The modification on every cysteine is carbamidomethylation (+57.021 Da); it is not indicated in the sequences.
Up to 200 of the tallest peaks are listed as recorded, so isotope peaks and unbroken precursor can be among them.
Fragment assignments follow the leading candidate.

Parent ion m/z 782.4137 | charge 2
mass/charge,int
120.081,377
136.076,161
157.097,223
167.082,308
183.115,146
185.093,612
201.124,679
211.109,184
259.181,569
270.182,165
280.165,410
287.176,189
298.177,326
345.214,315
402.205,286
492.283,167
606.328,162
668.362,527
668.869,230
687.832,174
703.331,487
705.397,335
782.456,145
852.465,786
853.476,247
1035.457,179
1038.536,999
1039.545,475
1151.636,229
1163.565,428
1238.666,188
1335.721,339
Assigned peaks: F immonium = 120.081; PS-CO internal = 157.097; PS-H2O internal = 167.082; PS internal = 185.093; a2 = 201.124; b2-H2O = 211.109; a3 = 298.177; y3 = 345.214; y4 = 492.283; y5 = 606.328; y11^2+ = 668.362; y11^2+ isotope = 668.869; y6 = 705.397; y7 = 852.465; y7 isotope = 853.476; y8 = 1038.536; y8 isotope = 1039.545; y9 = 1151.636; y10 = 1238.666; y11 = 1335.721
Ranked matches:
1. EVPSIWFVNFPTK (0.99)
Formula: C77H110N16O19; Intensity explained: 70%; Backbone bonds with an ion: 9 of 12; Organism: Aspergillus oryzae; Order taken from the database: E1-V2, P11-K13

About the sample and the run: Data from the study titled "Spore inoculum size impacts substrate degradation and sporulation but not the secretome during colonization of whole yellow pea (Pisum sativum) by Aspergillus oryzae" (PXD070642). Species in the dataset: Lathyrus oleraceus and Aspergillus oryzae RIB40. The study asks how spore inoculum size affects solid-state fermentation of whole yellow pea by Aspergillus oryzae, grown for 7 days. Aqueous extracts of colonized peas from different inoculum sizes were compared by secretome proteomics, alongside enzyme assays, colonization, biomass loss and sporulation. Conditions of this sample: material: aqueous extract of colonized pea; time: 7 days; medium: whole yellow pea (solid-state fermentation). The proteins underwent trypsin digestion. Spectra from Orbitrap Exploris 480.